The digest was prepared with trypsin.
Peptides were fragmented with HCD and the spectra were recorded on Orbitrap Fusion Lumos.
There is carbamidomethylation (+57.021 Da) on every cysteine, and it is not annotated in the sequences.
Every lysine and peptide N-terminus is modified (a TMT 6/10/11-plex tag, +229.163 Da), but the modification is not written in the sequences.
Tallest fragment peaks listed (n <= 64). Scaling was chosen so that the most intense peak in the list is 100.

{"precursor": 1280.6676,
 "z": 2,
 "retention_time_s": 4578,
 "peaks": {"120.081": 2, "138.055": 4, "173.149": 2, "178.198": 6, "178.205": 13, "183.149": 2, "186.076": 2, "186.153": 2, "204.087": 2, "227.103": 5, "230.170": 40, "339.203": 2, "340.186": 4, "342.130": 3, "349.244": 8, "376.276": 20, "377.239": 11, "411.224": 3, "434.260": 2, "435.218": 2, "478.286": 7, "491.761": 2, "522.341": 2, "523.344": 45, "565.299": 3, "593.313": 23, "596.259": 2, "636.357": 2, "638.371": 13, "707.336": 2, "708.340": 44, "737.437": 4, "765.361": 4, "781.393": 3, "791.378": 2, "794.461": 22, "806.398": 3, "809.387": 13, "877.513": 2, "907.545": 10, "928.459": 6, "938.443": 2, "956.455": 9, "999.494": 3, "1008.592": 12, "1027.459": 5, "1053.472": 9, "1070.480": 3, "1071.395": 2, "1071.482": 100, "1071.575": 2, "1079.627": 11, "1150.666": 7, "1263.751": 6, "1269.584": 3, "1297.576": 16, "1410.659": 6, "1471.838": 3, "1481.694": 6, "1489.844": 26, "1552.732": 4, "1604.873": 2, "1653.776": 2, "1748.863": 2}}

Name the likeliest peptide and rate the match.
FTDDTFDPELAATIGVDFK
Conf.: very high, 99%

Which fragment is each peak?
| m/z | ion |
|---|---|
| 120.081 | Imm-F |
| 227.103 | int PE |
| 230.170 | tag ion |
| 340.186 | int PEL |
| 342.130 | int DPE |
| 349.244 | a1 |
| 376.276 | y1 |
| 377.239 | b1 |
| 411.224 | int PELA |
| 478.286 | b2 |
| 523.344 | y2 |
| 593.313 | b3 |
| 638.371 | y3 |
| 708.340 | b4 |
| 737.437 | y4 |
| 781.393 | a5 |
| 791.378 | b5-H2O |
| 794.461 | y5 |
| 809.387 | b5 |
| 907.545 | y6 |
| 928.459 | a6 |
| 938.443 | b6-H2O |
| 956.455 | b6 |
| 1008.592 | y7 |
| 1053.472 | b7-H2O |
| 1071.482 | b7 |
| 1079.627 | y8 |
| 1150.666 | y9 |
| 1263.751 | y10 |
| 1269.584 | a9 |
| 1297.576 | b9 |
| 1410.659 | b10 |
| 1471.838 | y12-H2O |
| 1481.694 | b11 |
| 1489.844 | y12 |
| 1552.732 | b12 |
| 1604.873 | y13 |
| 1653.776 | b13 |
| 1748.863 | b14-H2O |